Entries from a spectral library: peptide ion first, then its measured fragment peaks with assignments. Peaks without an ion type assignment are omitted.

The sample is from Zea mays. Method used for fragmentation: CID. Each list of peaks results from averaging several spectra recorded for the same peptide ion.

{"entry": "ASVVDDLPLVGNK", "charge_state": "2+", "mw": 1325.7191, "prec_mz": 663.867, "ions": {"970.507": [100, "y9+"],"627.372": [85, "y6+"],"1069.574": [62, "y10+"],"855.481": [36, "y8+"],"740.455": [28, "y7+"],"318.171": [19, "y3+"],"240.129": [19, "b3-H2O+"],"417.238": [15, "y4+"],"258.139": [12, "b3+"],"587.258": [10, "b6+"],"357.207": [8, "b4+"],"700.341": [8, "b7+"],"610.348": [7, "y6-NH3+"],"330.123": [7, "int VDD"],"329.212": [7, "a4+"],"1168.644": [6, "y11+"],"682.330": [6, "b7-H2O+"],"569.247": [6, "b6-H2O+"],"443.206": [5, "int VDDL"],"672.347": [5, "a7+"],"472.233": [5, "b5+"],"530.320": [5, "y5+"],"429.191": [5, "int VVDD"],"584.823": [4, "y11++"],"535.290": [4, "y10++"],"441.190": [4, "int DDLP"],"953.488": [4, "y9-NH3+"],"910.475": [4, "b9+"],"952.496": [4, "y9-H2O+"],"314.164": [3, "int VVD"],"797.394": [3, "b8+"]}}
Confidence: confident

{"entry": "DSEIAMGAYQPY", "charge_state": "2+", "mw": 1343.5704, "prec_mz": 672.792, "ions": {"279.129": [100, "y2+"],"516.221": [76, "b5+"],"775.318": [64, "b8+"],"332.103": [42, "b3+"],"314.092": [42, "b3-H2O+"],"445.184": [29, "b4+"],"704.280": [26, "b7+"],"420.180": [21, "int GAYQ"],"647.267": [21, "b6+"],"389.173": [19, "y3-H2O+"],"900.386": [16, "y8+"],"570.252": [15, "y4+"],"883.357": [12, "y8-NH3+"],"829.351": [11, "y7+"],"331.140": [10, "int AMGA"],"498.204": [10, "b5-H2O+"],"939.396": [10, "b9+ isotope"],"407.185": [10, "y3+"],"938.377": [10, "b9+"],"629.242": [10, "b6-H2O+"],"698.300": [10, "y6+"],"1066.434": [9, "b10+"],"920.370": [9, "b9-H2O+"],"423.166": [8, "int MGAY"]}}
Confidence: confident

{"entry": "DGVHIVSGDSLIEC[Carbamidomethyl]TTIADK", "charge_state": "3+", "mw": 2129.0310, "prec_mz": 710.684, "ions": {"937.417": [100, "y8+"],"808.374": [64, "y7+"],"1080.518": [54, "b11+"],"967.435": [43, "b10+"],"949.424": [34, "b10-H2O+"],"531.755": [29, "b11-H2O++"],"1050.502": [25, "y9+"],"484.220": [23, "b10++"],"525.754": [18, "y9++"],"648.347": [17, "y6+"],"540.762": [17, "b11++"],"547.300": [16, "y5+"],"1193.601": [15, "b12+"],"1063.510": [14, "b11-H2O+ isotope"],"475.215": [13, "b10-H2O++"],"526.247": [12, "y9++ isotope"],"1062.513": [11, "b11-H2O+"],"446.252": [11, "y4+"],"407.233": [11, "int GVHI"],"621.327": [10, "b6+"],"541.256": [9, "b11++ isotope"],"708.360": [8, "b7+"],"333.171": [8, "y3+"],"890.417": [6, "b17-H2O++"],"409.183": [4, "b4+"]}}
Confidence: confident

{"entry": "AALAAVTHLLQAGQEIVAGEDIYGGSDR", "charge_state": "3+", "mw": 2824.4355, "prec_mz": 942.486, "ions": {"737.894": [100, "b15++"],"1068.444": [99, "y10+"],"1139.482": [76, "y11+"],"961.571": [52, "b10+"],"654.276": [39, "y6+"],"1011.419": [35, "y9+"],"1238.547": [32, "y12+"],"1239.570": [27, "y12+ isotope"],"843.968": [27, "b17++"],"386.157": [27, "int AGQE"],"848.483": [26, "b9+"],"673.374": [25, "b14++"],"491.217": [25, "y5+"],"794.436": [23, "b16++"],"882.384": [23, "y8+"],"580.834": [22, "b12++"],"767.357": [19, "y7+"],"1160.671": [18, "b12+"],"315.123": [18, "int GQE"],"1217.682": [16, "b13+"],"545.314": [14, "b11++"],"735.396": [12, "b8+"]}}
Confidence: confident